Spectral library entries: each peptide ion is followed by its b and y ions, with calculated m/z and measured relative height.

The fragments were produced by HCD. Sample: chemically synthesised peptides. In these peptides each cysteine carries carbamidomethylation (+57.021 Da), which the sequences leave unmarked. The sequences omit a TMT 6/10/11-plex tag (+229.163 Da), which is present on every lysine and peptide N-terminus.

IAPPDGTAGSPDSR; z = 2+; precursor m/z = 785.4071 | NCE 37
262.151[100] = y2
414.291[75] = b2
343.254[73] = b1
847.390[62] = y9
1156.523[40] = y12
1227.560[23] = y13
723.424[18] = b5
578.765[17] = y12++
1059.470[16] = y11
175.119[13] = y1
962.417[7] = y10
474.231[6] = y4
1308.663[6] = b12
618.284[5] = y6
689.321[5] = y7
511.344[4] = b3
1096.584[4] = b10
530.239[3] = y11++
561.263[3] = y5
881.493[3] = b7
780.445[2] = b6
790.369[2] = y8
952.530[2] = b8
1009.552[2] = b9
377.178[1] = y3

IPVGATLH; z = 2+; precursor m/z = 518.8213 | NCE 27
156.077[100] = y1
881.566[62] = b7
768.482[36] = b6
343.254[26] = b1
269.161[17] = y2
694.388[17] = y7
667.434[12] = b5
370.208[5] = y3
596.397[5] = b4
498.267[4] = y5
539.375[4] = b3

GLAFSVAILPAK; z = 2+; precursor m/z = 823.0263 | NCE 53
287.192[100] = b1
400.276[95] = b2
471.313[91] = b3
705.413[62] = b5
618.381[51] = b4
376.276[33] = y1
544.366[25] = y3
804.482[16] = b6
875.519[11] = b7
447.313[10] = y2
657.450[4] = y4

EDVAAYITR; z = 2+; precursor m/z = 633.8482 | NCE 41
715.382[100] = b5
474.240[56] = b2
644.345[56] = b4
175.119[53] = y1
793.457[50] = y7
878.446[47] = b6
573.308[25] = b3
908.484[19] = y8
359.213[15] = b1
694.388[13] = y6
276.167[10] = y2
991.530[7] = b7
552.314[6] = y4
623.351[6] = y5
389.251[5] = y3

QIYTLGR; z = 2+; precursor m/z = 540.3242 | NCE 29
735.424[100] = b4
175.119[90] = y1
722.420[89] = y6
358.229[77] = b1
848.508[71] = b5
905.529[70] = b6
609.336[53] = y5
471.313[44] = b2
634.376[44] = b3
232.140[10] = y2